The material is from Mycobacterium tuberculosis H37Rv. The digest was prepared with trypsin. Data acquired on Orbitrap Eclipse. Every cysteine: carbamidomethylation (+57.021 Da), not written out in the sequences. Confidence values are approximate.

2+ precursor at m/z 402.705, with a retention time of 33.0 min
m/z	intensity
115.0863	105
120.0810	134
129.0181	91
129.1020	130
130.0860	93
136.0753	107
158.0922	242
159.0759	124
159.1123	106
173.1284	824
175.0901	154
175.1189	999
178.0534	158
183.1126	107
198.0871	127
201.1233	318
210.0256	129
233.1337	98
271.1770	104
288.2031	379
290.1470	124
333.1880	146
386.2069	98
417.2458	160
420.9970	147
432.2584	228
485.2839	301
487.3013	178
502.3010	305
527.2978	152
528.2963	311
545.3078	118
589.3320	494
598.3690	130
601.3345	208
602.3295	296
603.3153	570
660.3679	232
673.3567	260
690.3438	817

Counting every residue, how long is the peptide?
It contains 7 residues.

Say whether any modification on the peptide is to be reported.
None to report.

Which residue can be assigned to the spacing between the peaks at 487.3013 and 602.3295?
A difference of 115.0282 is observed; it matches aspartate (D), residue mass 115.0269.

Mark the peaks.
158.0922 y(1)-NH3, 175.0901 a(2), 175.1189 y(1), 487.3013 y(4), 602.3295 y(5), 673.3567 y(6)

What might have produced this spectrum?
MADLQAR
Chance of being right: 0.95
Runners-up: none close